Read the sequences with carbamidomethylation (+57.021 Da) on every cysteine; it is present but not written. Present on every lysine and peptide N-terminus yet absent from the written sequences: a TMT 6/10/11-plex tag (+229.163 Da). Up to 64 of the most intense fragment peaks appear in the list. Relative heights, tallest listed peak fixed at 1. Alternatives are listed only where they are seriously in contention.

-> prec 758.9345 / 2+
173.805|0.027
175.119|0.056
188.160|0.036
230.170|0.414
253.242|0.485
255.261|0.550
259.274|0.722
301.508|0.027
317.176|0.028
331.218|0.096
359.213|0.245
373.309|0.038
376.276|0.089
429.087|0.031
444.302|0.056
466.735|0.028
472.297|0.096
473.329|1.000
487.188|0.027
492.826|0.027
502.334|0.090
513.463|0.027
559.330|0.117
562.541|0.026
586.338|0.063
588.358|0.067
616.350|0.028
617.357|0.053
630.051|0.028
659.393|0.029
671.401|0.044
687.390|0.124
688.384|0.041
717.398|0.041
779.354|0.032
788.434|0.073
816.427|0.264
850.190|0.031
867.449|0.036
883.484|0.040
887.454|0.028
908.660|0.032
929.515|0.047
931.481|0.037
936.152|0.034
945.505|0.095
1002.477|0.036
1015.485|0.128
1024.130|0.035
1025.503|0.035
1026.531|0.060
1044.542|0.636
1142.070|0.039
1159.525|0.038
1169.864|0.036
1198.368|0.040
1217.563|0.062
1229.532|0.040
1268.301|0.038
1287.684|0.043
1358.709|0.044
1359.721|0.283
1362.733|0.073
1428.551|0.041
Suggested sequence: ELSQEIDPK
Estimated confidence: 0.99
Chemical formula: C61[13C]8H115N13[15N]2O22
Calculated monoisotopic mass: 1515.8550 Da
Precursor mass error: -0.4 ppm
Matched intensity: 47%
Bonds covered: 8 of 8
Protein match: Saposin (MGAL_10B011361, A0A8B6D0W8)
Position in protein: 754-762
Protein's organism: Mytilus galloprovincialis
Precursor neutral mass: 1515.854 Da
Annotated peaks:
y1: 376.276
y2: 473.329
y3: 588.358
b1: 359.213
b2: 472.297
b3: 559.330
b4: 687.390
b5: 816.427
b6: 929.515
b7: 1044.542
b7-H2O: 1026.531
a1: 331.218
a2: 444.302
a4: 659.393
a5: 788.434
cleaved tag: 230.170

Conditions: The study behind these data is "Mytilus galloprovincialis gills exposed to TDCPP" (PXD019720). Species: Mytilus galloprovincialis. Sample details: run type: fraction series; material: gills; mixed conditions: control, solvent control (acetone) and TDCPP 10 µg/L at 7 and 28 days; extract: high pH reversed-phase peptide fraction; fraction: fraction 1. The proteins were cleaved with trypsin. The peptides were measured on LTQ Orbitrap Elite.